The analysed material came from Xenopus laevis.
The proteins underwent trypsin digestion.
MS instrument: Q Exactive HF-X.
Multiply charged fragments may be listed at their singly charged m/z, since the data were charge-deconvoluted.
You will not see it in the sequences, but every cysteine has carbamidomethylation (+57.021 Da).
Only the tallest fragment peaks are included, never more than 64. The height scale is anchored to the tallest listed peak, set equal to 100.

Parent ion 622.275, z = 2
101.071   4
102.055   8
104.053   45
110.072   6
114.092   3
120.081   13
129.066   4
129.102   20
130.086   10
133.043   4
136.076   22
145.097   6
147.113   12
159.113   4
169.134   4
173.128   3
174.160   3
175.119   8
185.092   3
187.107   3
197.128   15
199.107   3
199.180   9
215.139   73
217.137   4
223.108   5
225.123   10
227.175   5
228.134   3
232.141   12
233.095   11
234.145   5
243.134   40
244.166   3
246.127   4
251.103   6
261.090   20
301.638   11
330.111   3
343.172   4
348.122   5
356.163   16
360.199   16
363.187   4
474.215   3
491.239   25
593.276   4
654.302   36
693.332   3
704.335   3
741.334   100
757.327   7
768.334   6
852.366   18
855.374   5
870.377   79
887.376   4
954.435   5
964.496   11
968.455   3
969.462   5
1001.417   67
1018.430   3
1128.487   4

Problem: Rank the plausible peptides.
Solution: ELMESYMQGR - very strong, 99%

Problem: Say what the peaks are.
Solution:
741.334  y6
870.377  y7
215.139  a2
1001.417  y8
104.053  Imm-M
243.134  b2
654.302  y5
491.239  y4
136.076  Imm-Y
261.090  int. ME
852.366  y7-H2O
356.163  b3-H2O
360.199  y3
232.141  y2
233.095  int. ME-CO
225.123  b2-H2O
102.055  a1
175.119  y1
251.103  int. SY
348.122  int. MES
223.108  int. SY-CO
101.071  Imm-Q
343.172  y3-NH3
330.111  int. MES-H2O
474.215  y4-NH3

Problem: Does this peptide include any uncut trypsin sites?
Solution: None were missed.

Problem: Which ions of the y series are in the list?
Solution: y1, y2, y3, y4, y5, y6, y7 and y8.